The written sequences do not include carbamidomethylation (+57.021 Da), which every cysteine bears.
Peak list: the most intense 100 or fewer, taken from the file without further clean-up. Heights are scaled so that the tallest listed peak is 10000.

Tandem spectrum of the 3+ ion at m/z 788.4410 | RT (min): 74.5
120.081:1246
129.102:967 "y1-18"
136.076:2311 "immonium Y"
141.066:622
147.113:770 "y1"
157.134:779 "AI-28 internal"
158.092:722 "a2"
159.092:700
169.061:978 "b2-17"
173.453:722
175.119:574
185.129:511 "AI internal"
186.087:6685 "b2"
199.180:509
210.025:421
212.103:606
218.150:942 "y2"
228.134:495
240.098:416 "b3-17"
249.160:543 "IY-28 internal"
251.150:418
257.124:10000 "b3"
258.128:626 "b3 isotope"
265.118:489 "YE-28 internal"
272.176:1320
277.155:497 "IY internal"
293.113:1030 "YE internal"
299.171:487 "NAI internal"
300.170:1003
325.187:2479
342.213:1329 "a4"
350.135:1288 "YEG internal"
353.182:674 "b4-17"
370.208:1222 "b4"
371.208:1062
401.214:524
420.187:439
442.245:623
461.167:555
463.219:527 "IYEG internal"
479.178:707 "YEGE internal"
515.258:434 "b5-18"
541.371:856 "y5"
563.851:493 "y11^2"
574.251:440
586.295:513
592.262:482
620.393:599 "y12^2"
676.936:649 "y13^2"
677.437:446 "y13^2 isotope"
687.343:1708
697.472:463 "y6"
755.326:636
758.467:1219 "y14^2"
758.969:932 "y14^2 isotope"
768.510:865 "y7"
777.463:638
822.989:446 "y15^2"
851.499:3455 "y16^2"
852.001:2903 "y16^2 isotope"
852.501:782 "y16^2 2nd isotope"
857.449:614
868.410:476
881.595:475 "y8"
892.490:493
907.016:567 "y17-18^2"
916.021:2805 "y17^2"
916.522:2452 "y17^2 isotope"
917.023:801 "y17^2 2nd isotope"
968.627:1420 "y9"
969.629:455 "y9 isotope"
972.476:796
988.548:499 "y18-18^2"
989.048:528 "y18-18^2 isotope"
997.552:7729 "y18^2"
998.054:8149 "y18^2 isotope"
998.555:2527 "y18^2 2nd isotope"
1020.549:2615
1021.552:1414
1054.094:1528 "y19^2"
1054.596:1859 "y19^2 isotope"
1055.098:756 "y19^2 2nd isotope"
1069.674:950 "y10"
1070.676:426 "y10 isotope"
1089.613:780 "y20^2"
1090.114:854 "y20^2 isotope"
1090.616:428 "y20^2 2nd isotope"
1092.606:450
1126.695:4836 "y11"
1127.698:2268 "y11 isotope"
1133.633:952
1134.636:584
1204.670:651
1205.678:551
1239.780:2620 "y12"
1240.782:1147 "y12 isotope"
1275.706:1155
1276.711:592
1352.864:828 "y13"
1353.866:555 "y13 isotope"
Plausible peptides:
- ANAIYEGEYLLGTSIARPLIAK	0.99
Modifications: none
Molecular formula: C108H175N27O32
Calculated mass: 2362.2896 Da
Share of listed intensity explained: 76%
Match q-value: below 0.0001
Precursor neutral mass: 2362.301 Da

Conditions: Species in the dataset: Sulfurospirillum multivorans and Sulfurospirillum cavolei NBRC 109482. Sample conditions: material: cells; extract: crude extract, short SDS gel cleanup. Cleavage enzyme: trypsin. Spectra were acquired by HCD fragmentation; the instrument was Orbitrap Fusion.